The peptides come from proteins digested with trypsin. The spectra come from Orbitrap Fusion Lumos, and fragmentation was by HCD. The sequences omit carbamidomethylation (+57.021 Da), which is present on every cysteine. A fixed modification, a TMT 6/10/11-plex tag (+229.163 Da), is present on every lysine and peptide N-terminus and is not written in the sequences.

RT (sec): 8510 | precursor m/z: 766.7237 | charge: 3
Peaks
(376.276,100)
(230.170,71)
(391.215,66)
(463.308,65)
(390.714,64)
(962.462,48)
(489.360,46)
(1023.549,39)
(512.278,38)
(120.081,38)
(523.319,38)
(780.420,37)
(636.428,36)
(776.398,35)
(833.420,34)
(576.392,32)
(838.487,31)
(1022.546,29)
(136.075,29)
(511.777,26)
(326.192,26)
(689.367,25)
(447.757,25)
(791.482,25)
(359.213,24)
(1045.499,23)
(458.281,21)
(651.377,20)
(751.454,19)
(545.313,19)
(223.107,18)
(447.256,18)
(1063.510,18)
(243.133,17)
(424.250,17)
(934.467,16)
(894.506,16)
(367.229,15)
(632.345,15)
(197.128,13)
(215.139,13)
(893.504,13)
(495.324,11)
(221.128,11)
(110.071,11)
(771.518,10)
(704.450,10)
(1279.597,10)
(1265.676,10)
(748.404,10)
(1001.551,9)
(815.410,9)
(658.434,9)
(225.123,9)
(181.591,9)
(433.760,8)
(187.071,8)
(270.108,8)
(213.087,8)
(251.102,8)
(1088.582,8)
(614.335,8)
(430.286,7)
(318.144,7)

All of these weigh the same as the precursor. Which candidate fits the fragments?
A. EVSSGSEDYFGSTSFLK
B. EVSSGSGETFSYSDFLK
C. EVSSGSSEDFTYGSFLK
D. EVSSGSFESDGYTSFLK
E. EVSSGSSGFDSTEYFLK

B.

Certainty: confident
Explained peaks: 120.081: immonium F, 136.075: immonium Y, 187.071: internal-GE, 223.107: internal-SY-CO, 230.170: tag ion, 251.102: internal-SY, 359.213: b1, 367.229: y4-H2O 2+, 376.276: y1, 430.286: a2, 458.281: b2, 489.360: y2, 545.313: b3, 614.335: b4-H2O, 632.345: b4, 636.428: y3, 689.367: b5, 748.404: a6, 751.454: y4, 776.398: b6, 815.410: b7-H2O, 833.420: b7, 838.487: y5, 934.467: a8, 962.462: b8, 1001.551: y6, 1045.499: b9-H2O, 1063.510: b9, 1088.582: y7, 1279.597: b11-H2O